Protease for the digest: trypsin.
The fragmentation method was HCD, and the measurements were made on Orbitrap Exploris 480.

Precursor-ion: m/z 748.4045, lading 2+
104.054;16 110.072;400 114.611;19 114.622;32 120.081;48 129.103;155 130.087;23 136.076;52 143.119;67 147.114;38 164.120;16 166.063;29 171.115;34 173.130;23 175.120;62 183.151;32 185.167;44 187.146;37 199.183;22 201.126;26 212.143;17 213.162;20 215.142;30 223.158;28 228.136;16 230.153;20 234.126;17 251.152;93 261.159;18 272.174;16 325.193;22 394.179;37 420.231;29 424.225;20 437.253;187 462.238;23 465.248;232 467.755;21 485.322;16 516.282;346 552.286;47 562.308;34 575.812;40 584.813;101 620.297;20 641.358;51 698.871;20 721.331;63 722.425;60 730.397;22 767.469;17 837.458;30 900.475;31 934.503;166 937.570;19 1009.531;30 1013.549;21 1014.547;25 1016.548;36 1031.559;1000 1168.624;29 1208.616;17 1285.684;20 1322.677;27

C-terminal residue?
Arginine, R.

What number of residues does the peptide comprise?
Its length is 13 residues.

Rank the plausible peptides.
VDIHPPDAYTVIR (0.99)

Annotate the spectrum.
110.072 = imm(H), 136.076 = imm(Y), 173.130 = internal-TV-CO, 175.120 = y1, 185.167 = internal-VI-CO, 201.126 = internal-TV, 213.162 = internal-VI, 223.158 = internal-IH-CO, 251.152 = internal-IH, 437.253 = a4, 465.248 = b4, 467.755 = y8++, 516.282 = y9++, 562.308 = b5, 575.812 = y10-H2O++, 584.813 = y10++, 641.358 = y11++, 698.871 = y12++, 722.425 = y6, 837.458 = y7, 934.503 = y8, 1013.549 = y9-H2O, 1014.547 = y9-NH3, 1031.559 = y9, 1168.624 = y10, 1208.616 = b11

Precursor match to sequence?
Calculation gives m/z 748.3988, hence an error of +7.6 ppm.

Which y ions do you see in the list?
y1, y6, y7, y8, y9, y10, y11 and y12.